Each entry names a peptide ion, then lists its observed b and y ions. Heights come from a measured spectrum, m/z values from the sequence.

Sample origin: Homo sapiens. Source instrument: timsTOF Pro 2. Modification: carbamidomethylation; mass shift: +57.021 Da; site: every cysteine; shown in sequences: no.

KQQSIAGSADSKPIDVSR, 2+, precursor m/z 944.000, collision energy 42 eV
(656.373, 52) <b(6)>
(901.510, 90) <y(8)>
(986.490, 77) <b(10)>
(1201.617, 39) <b(12)>
(1231.628, 86) <y(12)>
(1415.749, 100) <y(14)>

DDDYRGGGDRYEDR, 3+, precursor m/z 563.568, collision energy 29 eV
(290.146, 72) <y(2)>
(369.680, 93) <y(5)^2>
(635.758, 76) <b(11)^2>
(665.253, 100) <b(5)>
(700.279, 58) <b(12)^2>
(757.793, 84) <b(13)^2>
(951.344, 52) <b(9)>

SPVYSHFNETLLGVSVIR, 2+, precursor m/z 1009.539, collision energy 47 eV
(447.224, 100) <b(4)>
(474.303, 78) <y(4)>
(534.256, 25) <b(5)>
(573.372, 41) <y(5)>
(630.393, 41) <y(6)>
(671.315, 24) <b(6)>
(818.383, 59) <b(7)>
(856.561, 8) <y(8)>
(932.426, 54) <b(8)>
(957.609, 8) <y(9)>
(1061.469, 72) <b(9)>
(1086.652, 40) <y(10)>
(1200.695, 37) <y(11)>
(1275.600, 47) <b(11)>
(1347.763, 43) <y(12)>
(1388.684, 41) <b(12)>
(1484.822, 35) <y(13)>
(1571.854, 28) <y(14)>

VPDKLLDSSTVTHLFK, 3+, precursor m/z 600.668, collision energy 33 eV
(294.181, 79) <y(2)>
(423.248, 100) <y(7)^2>
(510.280, 73) <y(9)^2>
(528.782, 88) <b(10)^2>
(553.334, 19) <b(5)>
(645.372, 39) <y(5)>
(744.440, 33) <y(6)>
(744.925, 62) <y(13)^2>
(781.445, 33) <b(7)>
(802.438, 60) <y(14)^2>
(827.446, 71) <b(15)^2>
(845.488, 75) <y(7)>
(850.965, 61) <y(15)^2>
(868.477, 11) <b(8)>
(932.520, 54) <y(8)>
(1019.552, 39) <y(9)>
(1134.579, 25) <y(10)>
(1155.626, 7) <b(11)>
(1247.663, 34) <y(11)>
(1360.747, 50) <y(12)>

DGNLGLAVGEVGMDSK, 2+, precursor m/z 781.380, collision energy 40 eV
(287.099, 32) <b(3)>
(400.183, 49) <b(4)>
(457.204, 26) <b(5)>
(537.234, 44) <y(5)>
(570.288, 47) <b(6)>
(636.302, 47) <y(6)>
(641.325, 49) <b(7)>
(740.394, 31) <b(8)>
(765.345, 44) <y(7)>
(822.366, 65) <y(8)>
(921.435, 74) <y(9)>
(926.458, 7) <b(10)>
(992.472, 100) <y(10)>
(1105.556, 72) <y(11)>
(1162.577, 63) <y(12)>
(1275.661, 46) <y(13)>

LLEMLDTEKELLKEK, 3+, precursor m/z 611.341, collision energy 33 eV
(227.175, 39) <b(2)>
(356.218, 82) <b(3)>
(404.250, 22) <y(3)>
(517.334, 70) <y(4)>
(559.327, 38) <y(9)^2>
(616.840, 49) <y(10)^2>
(630.419, 39) <y(5)>
(673.382, 39) <y(11)^2>
(738.903, 37) <y(12)^2>
(803.424, 100) <y(13)^2>
(859.966, 75) <y(14)^2>
(887.556, 27) <y(7)>
(1016.599, 6) <y(8)>
(1117.646, 20) <y(9)>
(1232.673, 26) <y(10)>